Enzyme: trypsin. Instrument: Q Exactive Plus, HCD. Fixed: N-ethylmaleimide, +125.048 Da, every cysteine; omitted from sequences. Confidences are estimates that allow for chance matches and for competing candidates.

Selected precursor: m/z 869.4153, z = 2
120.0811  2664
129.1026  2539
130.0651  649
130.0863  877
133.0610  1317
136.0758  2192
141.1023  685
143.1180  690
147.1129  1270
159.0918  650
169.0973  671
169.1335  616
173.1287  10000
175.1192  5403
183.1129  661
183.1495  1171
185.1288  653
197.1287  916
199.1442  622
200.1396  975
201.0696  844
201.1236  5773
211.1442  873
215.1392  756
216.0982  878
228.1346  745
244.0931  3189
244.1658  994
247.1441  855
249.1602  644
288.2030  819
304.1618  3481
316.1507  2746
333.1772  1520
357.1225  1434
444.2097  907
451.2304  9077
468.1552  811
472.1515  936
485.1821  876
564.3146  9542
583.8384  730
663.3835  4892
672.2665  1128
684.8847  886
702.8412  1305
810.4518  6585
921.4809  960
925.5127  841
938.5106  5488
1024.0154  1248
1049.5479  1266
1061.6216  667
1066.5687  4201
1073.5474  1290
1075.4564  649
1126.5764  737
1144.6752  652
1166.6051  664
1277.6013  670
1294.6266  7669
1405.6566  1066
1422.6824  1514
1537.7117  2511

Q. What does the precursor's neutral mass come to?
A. Mass (neutral) 1736.816 Da, computed as (m/z − 1.00728) × 2.

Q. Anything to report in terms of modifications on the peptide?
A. No modifications to list.

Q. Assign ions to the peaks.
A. immonium F at 120.0811 | a2 at 173.1287 | y1 at 175.1192 | b2-H2O at 183.1129 | b2 at 201.1236 | int DQ-CO at 216.0982 | int DQ at 244.0931 | int FV at 247.1441 | y2 at 304.1618 | b3 at 316.1507 | int QC at 357.1225 | b4 at 444.2097 | y3 at 451.2304 | int DQC at 472.1515 | int QCQ at 485.1821 | y4 at 564.3146 | y5 at 663.3835 | b5 at 672.2665 | y10-H2O(2+) at 702.8412 | y6 at 810.4518 | y7-NH3 at 921.4809 | y7 at 938.5106 | y8-NH3 at 1049.5479 | y8 at 1066.5687 | b8 at 1075.4564 | y9-NH3 at 1277.6013 | y9 at 1294.6266 | y10-NH3 at 1405.6566 | y10 at 1422.6824 | y11 at 1537.7117

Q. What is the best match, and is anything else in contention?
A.
1) SLDQCQQFVLFER (confidence 99%)

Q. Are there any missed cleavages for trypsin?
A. No site was missed.

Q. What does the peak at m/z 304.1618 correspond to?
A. It is y2 at m/z 304.1618: the last 2 residues (ER), charge 1+.

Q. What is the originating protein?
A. Trio (trio, Q7KY09), residues 1115 to 1127 (shared; other genes: 1).